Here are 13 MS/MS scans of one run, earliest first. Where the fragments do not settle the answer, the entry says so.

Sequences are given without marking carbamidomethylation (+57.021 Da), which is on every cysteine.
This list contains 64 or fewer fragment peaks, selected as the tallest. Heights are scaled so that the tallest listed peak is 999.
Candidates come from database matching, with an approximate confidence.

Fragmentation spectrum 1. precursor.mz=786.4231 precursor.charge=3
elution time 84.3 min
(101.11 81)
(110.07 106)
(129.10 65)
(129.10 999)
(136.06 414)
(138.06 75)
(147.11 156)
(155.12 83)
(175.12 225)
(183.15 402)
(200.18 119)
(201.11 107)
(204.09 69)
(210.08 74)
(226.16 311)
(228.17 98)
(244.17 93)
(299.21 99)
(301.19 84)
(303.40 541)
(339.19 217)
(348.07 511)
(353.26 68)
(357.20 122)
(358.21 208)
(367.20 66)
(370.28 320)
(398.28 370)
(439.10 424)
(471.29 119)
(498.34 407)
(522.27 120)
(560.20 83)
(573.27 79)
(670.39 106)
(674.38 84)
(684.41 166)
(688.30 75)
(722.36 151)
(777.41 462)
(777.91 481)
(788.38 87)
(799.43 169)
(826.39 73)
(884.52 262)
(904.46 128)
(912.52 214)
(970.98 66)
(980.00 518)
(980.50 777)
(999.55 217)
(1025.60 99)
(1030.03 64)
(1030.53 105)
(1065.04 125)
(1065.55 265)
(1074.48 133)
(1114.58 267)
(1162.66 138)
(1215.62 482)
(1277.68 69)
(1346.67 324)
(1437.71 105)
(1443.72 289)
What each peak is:
mz,ion
147.11,y1
244.17,y2
301.19,y3
358.21,y4
471.29,y5
670.39,y7
799.43,y8
912.52,y9
1025.60,y10
1162.66,y11
1277.68,y12
1437.71,y13
980.00,y18 2+
1065.04,y20 2+
1114.58,y21 2+
228.17,b2
299.21,b3
398.28,b4
129.10,y1-H2O
226.16,y2-H2O
101.11,a1
200.18,a2
370.28,a4
522.27,PSTVH internal
110.07,H immonium
980.50,y18 2+ isotope
1065.55,y20 2+ isotope
Peptide call: KVAVPSTVHCDHLIEAQIGGPK at M+1, near certain
Modifications: only the fixed ones

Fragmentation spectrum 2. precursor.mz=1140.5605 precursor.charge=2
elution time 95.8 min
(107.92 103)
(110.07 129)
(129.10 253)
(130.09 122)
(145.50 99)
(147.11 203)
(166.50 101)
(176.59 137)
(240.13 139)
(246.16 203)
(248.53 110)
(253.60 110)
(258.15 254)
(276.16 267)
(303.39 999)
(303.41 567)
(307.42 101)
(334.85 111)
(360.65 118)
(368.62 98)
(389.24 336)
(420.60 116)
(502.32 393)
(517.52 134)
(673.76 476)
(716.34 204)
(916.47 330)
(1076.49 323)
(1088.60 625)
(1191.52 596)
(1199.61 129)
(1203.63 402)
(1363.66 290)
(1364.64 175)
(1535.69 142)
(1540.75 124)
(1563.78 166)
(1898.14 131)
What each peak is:
mz,ion
147.11,y1
276.16,y2
389.24,y3
502.32,y4
1088.60,y12
1203.63,y13
1363.66,y14
1563.78,y16
716.34,b7
916.47,b9
1076.49,b10
1191.52,b11
129.10,y1-H2O
130.09,y1-NH3
258.15,y2-H2O
Peptide call: KGELGCASICN(+0.98)GGGGASSILIEK at M+1, very likely
Modifications: deamidation on N11

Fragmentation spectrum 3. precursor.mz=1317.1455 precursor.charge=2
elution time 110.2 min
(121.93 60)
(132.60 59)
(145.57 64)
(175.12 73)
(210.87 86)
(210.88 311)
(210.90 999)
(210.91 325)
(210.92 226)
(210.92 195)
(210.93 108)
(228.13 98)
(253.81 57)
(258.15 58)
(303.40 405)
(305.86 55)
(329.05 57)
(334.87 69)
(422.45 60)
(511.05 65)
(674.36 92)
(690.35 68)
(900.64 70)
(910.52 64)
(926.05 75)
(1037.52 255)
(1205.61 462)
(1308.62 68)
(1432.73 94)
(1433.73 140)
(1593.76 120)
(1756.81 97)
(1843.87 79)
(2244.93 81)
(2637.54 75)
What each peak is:
mz,ion
175.12,y1
674.36,y6
1037.52,y9
1205.61,y11
1432.73,y14
228.13,b3
690.35,b7
1433.73,y14 isotope
Peptide call: GAVVESFVSYCGGLPAPEHSNNALR at M+2, very likely
Modifications: only the fixed ones

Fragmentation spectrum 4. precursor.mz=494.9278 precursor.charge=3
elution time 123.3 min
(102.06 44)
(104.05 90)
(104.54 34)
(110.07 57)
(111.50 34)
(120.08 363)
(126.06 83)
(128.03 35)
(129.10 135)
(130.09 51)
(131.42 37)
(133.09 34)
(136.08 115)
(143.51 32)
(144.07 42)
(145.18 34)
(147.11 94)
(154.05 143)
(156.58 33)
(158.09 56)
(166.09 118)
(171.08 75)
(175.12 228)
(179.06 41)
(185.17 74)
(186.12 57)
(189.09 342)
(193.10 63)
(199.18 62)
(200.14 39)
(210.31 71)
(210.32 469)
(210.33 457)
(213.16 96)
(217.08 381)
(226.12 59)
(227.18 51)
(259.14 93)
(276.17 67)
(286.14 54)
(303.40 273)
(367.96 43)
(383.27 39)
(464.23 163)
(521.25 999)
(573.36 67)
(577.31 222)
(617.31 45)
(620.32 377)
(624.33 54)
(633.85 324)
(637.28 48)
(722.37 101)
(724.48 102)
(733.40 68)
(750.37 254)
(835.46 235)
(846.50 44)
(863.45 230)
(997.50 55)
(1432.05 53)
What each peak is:
mz,ion
175.12,y1
276.17,y2
464.23,y4
521.25,y5
620.32,y6
733.40,y7
846.50,y8
577.31,y11 2+
633.85,y12 2+
217.08,b2
637.28,b6
750.37,b7
863.45,b8
158.09,y1-NH3
259.14,y2-NH3
189.09,a2
722.37,a7
835.46,a8
185.17,VL-CO internal
199.18,LL-CO internal
213.16,VL internal
227.18,LL internal
383.27,LLVG internal
102.06,E immonium
104.05,M immonium
Peptide call: SEIGEVLLVGGMTR and a sodium ion in place of a proton (+21.982 Da), position not fixed by the fragments, very likely

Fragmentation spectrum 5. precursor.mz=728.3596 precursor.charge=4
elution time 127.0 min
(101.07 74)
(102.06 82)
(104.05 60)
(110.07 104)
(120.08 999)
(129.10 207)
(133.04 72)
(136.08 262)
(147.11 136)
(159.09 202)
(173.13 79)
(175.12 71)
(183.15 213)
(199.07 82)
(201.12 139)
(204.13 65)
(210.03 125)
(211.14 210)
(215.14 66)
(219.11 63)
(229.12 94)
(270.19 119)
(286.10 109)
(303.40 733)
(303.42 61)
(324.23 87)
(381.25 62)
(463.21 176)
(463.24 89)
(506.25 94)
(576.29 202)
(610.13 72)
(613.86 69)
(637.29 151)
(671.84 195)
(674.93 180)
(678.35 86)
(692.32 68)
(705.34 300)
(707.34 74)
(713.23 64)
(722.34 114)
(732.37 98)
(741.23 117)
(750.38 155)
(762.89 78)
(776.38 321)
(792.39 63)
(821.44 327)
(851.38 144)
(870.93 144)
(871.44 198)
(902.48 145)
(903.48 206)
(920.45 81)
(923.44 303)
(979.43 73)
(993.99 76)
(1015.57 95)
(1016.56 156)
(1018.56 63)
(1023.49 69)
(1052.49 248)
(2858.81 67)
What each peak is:
mz,ion
175.12,y1
463.21,y3
576.29,y4
705.34,y5
776.38,y6
923.44,y7
1052.49,y8
821.44,b8
671.84,b13 2+
993.99,b19 2+
762.89,b15-H2O 2+
870.93,b17-H2O 2+
173.13,LS-CO internal
201.12,LS internal
219.11,FA internal
229.12,VE internal
101.07,Q immonium
102.06,E immonium
110.07,H immonium
120.08,F immonium
133.04,C(cam) immonium
136.08,Y immonium
871.44,b17-H2O 2+ isotope
Peptide call: RSGAQAIHPGYGFLSESVEFAELCQR at M+1, very likely
Modifications: only the fixed ones

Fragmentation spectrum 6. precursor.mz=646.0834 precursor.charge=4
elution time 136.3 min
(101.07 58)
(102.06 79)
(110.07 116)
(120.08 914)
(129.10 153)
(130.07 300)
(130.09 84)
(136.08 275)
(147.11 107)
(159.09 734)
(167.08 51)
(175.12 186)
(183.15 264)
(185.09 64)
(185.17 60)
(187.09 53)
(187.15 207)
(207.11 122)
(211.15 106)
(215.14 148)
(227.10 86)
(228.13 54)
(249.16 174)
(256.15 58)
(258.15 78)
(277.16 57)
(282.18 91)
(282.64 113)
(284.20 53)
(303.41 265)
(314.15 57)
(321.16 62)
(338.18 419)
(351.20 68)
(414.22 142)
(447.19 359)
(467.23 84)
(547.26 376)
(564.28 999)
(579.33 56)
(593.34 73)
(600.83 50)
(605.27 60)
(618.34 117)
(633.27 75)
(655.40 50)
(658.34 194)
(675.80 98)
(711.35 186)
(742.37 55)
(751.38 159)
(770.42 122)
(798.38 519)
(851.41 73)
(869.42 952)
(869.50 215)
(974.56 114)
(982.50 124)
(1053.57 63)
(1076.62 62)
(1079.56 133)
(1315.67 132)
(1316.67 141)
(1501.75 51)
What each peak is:
mz,ion
175.12,y1
338.18,y2
467.23,y3
564.28,y4
282.64,y4 2+
711.35,y5
798.38,y6
869.42,y7
982.50,y8
1079.56,y9
277.16,b2
414.22,b3
655.40,b5
770.42,b6
869.50,b7
1053.57,b9
600.83,b10 2+
1315.67,b11
658.34,b11 2+
1501.75,b12
751.38,b12 2+
321.16,y2-NH3
851.41,y7-H2O
742.37,b12-H2O 2+
249.16,a2
167.08,PS-H2O internal
183.15,PI-CO internal
185.09,PS internal
211.15,PI internal
227.10,PE internal
282.18,PIA internal
447.19,PSFD internal
633.27,PSFDW internal
102.06,E immonium
110.07,H immonium
120.08,F immonium
136.08,Y immonium
159.09,W immonium
1316.67,b11 isotope
Peptide call: YIHKLDVPSFDWPIASFPEYR at M+1, near certain
Modifications: none

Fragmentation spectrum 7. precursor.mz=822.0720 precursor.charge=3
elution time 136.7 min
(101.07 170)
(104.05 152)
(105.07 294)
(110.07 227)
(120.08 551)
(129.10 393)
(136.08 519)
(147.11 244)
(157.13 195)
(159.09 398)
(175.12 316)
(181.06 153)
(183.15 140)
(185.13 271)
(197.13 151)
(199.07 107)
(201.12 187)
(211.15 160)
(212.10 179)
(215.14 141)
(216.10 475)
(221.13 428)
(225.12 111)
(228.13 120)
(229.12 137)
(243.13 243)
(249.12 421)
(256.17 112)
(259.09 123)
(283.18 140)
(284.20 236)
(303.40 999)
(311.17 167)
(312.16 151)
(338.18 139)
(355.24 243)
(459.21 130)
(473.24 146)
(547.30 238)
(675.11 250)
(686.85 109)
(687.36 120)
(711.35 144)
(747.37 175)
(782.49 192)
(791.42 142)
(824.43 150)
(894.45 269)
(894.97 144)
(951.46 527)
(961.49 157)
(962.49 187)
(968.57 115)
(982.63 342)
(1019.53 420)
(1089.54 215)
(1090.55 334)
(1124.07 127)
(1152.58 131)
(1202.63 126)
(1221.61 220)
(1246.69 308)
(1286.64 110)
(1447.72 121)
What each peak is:
mz,ion
175.12,y1
747.37,y7
951.46,y9
547.30,b4
791.42,b6
1019.53,b8
1221.61,b10
473.24,PFID internal
101.07,Q immonium
104.05,M immonium
120.08,F immonium
136.08,Y immonium
Peptide call: RNLYPFIDMAYQGFATGDIDR at M+1, very likely
Modifications: none

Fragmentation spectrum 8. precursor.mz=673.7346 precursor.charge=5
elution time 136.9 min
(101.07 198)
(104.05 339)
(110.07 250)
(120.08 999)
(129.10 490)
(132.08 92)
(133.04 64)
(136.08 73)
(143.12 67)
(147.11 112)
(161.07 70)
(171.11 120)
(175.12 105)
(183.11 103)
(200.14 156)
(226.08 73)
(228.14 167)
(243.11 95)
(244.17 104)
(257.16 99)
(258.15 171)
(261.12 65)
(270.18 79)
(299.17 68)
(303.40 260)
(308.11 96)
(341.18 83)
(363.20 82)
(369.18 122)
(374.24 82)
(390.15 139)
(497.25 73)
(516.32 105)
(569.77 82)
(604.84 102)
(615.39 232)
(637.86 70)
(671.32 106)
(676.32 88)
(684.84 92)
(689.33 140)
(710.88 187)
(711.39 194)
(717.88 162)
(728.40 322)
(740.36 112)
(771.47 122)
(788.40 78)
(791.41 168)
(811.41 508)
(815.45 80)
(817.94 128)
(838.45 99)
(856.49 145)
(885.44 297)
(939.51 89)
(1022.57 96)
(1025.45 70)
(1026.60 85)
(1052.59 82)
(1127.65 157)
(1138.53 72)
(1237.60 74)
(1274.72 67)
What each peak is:
mz,ion
147.11,y1
374.24,y3
728.40,y6
856.49,y7
1026.60,y9
1127.65,y10
1274.72,y11
637.86,y11 2+
717.88,y12 2+
791.41,y13 2+
885.44,y15 2+
171.11,b2
258.15,b3
1025.45,b9
1138.53,b10
569.77,b10 2+
1237.60,b11
676.32,b12 2+
740.36,b13 2+
129.10,y1-H2O
257.16,y2-H2O
143.12,a2
200.14,QV-CO internal
228.14,QV internal
243.11,QN internal
299.17,QIG internal
308.11,FC internal
101.07,Q immonium
104.05,M immonium
110.07,H immonium
120.08,F immonium
133.04,C(cam) immonium
Peptide call: LGSSQNWDHIVNQIGMFCFTGLKPEQVQK at M+3, likely; LGSSQNWDHIVNQ(+0.98)IGMFCFTGLKPEQVQK at M+2, long shot; LGSSQNWDHIVN(+0.98)QIGMFCFTGLKPEQVQK at M+2, long shot

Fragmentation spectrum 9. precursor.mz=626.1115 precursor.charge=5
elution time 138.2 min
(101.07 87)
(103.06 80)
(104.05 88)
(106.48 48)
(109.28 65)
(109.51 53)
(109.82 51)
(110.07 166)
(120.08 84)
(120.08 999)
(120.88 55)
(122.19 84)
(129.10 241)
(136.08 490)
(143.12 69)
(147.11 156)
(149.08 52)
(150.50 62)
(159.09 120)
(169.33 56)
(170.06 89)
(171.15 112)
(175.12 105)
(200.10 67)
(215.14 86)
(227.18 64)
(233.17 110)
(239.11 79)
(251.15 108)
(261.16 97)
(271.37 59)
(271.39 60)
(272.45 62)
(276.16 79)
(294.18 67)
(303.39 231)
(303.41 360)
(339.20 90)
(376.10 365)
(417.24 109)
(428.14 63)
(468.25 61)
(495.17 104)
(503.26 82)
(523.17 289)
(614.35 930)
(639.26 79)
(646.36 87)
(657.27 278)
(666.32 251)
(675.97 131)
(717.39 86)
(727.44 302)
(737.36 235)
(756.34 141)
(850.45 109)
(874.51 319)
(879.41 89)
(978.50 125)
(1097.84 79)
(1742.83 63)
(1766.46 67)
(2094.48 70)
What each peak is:
mz,ion
175.12,y1
503.26,y4
666.32,y5
737.36,y6
850.45,y7
978.50,y8
239.11,b2
657.27,b6
756.34,b7
1742.83,y15-H2O
639.26,b6-H2O
101.07,Q immonium
104.05,M immonium
110.07,H immonium
120.08,F immonium
136.08,Y immonium
Peptide call: THTMDAVPLTLGQEFSGYAQQLAYAQER at M+1, very likely
Modifications: none

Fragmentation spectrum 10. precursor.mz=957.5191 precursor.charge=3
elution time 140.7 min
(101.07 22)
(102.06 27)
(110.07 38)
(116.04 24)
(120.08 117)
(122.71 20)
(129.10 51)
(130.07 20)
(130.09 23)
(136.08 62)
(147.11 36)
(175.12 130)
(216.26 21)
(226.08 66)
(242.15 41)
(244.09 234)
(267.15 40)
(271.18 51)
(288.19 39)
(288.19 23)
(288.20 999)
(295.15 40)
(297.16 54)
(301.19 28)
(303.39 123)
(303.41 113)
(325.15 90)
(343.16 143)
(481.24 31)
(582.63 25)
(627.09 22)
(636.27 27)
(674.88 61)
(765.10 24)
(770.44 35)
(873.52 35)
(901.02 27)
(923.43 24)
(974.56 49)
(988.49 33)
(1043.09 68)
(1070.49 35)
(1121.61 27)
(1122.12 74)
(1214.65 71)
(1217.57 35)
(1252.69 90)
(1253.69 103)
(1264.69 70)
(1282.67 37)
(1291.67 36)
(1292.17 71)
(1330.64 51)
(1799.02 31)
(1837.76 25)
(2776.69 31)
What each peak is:
mz,ion
175.12,y1
288.20,y2
873.52,y7
770.44,y12 2+
1214.65,y20 2+
244.09,b2
343.16,b3
923.43,b9
1070.49,b10
1217.57,b11
1330.64,b12
1291.67,b22 2+
271.18,y2-NH3
226.08,b2-H2O
325.15,b3-H2O
481.24,b5-H2O
1282.67,b22-H2O 2+
102.06,a1
267.15,FF-CO internal
295.15,FF internal
101.07,Q immonium
110.07,H immonium
120.08,F immonium
1292.17,b22 2+ isotope
Peptide call: ENVVGEGTHFFIPWVQRPIIFDIR at M+1, likely; ENVVGEGTHFFIPWVQ(+0.98)RPIIFDIR, long shot

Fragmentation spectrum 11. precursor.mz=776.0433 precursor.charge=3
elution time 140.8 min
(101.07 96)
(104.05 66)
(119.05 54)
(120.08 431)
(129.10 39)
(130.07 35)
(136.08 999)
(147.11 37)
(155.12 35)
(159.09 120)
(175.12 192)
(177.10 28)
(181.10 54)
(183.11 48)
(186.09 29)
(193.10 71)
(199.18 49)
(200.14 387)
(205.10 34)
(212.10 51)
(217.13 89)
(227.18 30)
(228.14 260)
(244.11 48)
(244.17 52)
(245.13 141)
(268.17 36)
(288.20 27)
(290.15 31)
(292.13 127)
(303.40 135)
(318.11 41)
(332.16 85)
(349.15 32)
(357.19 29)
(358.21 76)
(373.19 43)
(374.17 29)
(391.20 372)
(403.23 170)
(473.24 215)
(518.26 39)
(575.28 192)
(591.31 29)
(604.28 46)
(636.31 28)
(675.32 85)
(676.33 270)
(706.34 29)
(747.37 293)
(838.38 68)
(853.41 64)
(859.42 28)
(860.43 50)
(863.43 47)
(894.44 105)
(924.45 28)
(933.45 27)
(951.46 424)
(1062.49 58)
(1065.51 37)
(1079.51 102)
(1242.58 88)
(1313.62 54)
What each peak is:
mz,ion
175.12,y1
290.15,y2
403.23,y3
518.26,y4
575.28,y5
676.33,y6
747.37,y7
894.44,y8
951.46,y9
1079.51,y10
1242.58,y11
1313.62,y12
228.14,b2
391.20,b3
863.43,b7
933.45,y9-H2O
1062.49,y10-NH3
373.19,b3-H2O
374.17,b3-NH3
200.14,a2
177.10,GF-CO internal
186.09,QG internal
205.10,GF internal
217.13,PF-CO internal
245.13,PF internal
292.13,YQ internal
349.15,YQG internal
358.21,PFI internal
473.24,PFID internal
101.07,Q immonium
104.05,M immonium
120.08,F immonium
136.08,Y immonium
Peptide call: NLYPFIDM(+15.99)AYQGFATGDIDR at M+3, very likely
Modifications: oxidation on M8

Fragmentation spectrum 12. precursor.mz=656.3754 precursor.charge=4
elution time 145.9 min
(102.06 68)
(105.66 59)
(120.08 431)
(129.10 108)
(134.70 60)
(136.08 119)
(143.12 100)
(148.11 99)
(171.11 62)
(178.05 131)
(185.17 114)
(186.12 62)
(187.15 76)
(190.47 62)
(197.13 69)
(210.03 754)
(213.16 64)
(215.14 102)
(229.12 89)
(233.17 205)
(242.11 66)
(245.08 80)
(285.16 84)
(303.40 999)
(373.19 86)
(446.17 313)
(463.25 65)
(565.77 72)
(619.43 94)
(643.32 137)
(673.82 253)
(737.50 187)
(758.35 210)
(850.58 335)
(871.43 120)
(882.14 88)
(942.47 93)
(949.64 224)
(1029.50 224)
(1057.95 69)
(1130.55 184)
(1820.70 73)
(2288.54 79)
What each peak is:
mz,ion
643.32,y5
758.35,y6
871.43,y7
942.47,y8
1029.50,y9
1130.55,y10
565.77,y10 2+
215.14,b2
737.50,b7
850.58,b8
949.64,b9
197.13,b2-H2O
187.15,a2
102.06,E immonium
Peptide call: TLLKAPIIVLLDEATSALDTHTER at M+2, very likely
Modifications: none

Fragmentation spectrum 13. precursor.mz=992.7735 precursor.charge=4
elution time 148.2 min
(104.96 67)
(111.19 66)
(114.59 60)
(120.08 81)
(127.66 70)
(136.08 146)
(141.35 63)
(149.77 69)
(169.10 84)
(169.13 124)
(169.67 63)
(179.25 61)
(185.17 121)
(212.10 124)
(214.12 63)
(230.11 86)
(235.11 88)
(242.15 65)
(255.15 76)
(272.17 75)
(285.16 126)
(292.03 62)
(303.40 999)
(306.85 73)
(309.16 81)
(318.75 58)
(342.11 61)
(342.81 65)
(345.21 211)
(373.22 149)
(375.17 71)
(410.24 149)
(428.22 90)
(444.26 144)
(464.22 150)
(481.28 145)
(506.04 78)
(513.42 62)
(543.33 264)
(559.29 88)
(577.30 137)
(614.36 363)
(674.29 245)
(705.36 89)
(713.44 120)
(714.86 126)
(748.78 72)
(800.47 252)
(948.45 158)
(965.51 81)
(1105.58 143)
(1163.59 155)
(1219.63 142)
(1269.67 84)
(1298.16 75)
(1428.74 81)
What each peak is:
mz,ion
272.17,y2
373.22,y3
444.26,y4
543.33,y5
614.36,y6
713.44,y7
800.47,y8
1105.58,y20 2+
1219.63,y22 2+
1269.67,y35 3+
230.11,b3
464.22,b5
577.30,b6
705.36,b7
948.45,b9
255.15,y2-NH3
214.12,y4-NH3 2+
212.10,b3-H2O
375.17,b4-H2O
559.29,b6-H2O
235.11,AY internal
242.15,LQ internal
285.16,VNA internal
410.24,PVVN internal
428.22,ALQD internal
481.28,PVVNA internal
136.08,Y immonium
Peptide call: ASAYALQDQPVVNAVIDGTDIVYRDYVDISVAVATPR at M+3, very likely
Modifications: none

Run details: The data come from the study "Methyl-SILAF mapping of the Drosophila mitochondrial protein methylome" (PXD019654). The sample comes from Drosophila melanogaster. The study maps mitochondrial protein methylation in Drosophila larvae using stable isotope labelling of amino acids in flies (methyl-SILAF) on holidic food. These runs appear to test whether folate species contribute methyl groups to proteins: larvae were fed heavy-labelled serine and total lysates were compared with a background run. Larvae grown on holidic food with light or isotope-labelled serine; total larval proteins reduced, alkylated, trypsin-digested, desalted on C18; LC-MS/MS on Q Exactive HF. Enzyme: trypsin. The fragments were produced by HCD.